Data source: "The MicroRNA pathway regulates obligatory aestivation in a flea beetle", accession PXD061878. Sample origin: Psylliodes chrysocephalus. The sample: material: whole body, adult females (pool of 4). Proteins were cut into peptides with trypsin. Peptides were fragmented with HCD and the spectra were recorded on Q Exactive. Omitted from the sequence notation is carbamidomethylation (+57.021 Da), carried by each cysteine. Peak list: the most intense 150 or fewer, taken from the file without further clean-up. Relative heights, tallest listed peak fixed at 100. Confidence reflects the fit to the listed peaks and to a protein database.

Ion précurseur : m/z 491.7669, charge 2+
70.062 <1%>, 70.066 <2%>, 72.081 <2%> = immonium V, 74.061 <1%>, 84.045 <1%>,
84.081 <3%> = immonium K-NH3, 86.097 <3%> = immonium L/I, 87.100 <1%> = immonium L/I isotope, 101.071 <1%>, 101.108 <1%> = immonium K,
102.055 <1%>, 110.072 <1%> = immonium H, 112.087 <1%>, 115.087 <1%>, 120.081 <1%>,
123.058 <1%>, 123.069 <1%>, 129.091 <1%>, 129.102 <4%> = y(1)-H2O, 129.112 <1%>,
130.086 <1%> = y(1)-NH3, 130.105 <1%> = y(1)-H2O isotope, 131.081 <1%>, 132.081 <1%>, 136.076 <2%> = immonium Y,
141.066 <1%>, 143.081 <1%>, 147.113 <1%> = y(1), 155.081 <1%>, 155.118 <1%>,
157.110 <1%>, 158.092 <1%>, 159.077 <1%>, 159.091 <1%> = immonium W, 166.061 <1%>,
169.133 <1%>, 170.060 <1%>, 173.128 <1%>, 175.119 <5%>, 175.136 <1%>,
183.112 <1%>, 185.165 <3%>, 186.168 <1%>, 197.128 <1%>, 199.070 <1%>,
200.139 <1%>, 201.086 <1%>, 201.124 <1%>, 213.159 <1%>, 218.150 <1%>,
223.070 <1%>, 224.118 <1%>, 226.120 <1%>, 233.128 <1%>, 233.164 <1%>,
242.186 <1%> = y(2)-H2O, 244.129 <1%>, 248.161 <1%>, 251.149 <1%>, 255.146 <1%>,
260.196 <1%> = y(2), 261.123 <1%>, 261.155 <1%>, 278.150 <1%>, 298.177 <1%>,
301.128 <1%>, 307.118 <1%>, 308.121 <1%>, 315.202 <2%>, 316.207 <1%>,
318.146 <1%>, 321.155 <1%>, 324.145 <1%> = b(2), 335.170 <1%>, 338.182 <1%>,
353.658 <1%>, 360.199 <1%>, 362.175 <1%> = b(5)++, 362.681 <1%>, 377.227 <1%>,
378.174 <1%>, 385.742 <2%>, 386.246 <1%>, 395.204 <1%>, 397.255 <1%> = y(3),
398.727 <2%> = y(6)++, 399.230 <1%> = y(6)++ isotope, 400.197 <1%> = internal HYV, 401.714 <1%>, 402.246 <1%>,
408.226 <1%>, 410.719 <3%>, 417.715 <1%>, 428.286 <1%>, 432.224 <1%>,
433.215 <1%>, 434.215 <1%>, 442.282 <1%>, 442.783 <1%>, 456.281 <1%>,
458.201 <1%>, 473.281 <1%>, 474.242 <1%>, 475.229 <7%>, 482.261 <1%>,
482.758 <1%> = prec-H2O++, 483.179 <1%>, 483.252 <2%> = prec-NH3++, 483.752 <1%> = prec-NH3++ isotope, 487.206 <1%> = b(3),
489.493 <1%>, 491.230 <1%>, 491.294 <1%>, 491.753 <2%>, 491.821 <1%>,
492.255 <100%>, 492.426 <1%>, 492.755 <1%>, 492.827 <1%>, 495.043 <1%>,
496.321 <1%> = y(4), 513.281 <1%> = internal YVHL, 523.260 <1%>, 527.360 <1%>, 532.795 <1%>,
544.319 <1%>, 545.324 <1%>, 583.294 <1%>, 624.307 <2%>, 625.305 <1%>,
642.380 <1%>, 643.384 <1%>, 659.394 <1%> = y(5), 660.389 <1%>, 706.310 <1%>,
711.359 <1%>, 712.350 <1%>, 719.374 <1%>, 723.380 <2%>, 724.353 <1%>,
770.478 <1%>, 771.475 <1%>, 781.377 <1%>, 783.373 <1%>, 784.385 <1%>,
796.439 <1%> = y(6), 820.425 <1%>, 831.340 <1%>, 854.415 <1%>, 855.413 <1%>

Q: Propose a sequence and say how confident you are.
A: WHYVHLK - 99%
Likely co-fragmented peptide: VIKDVIPAK [z=2] - b(2) = 213.159, y(2) = 218.150, y(3) = 315.202, y(4) = 428.286, b(4) = 456.281, y(6) = 642.380, y(7) = 770.478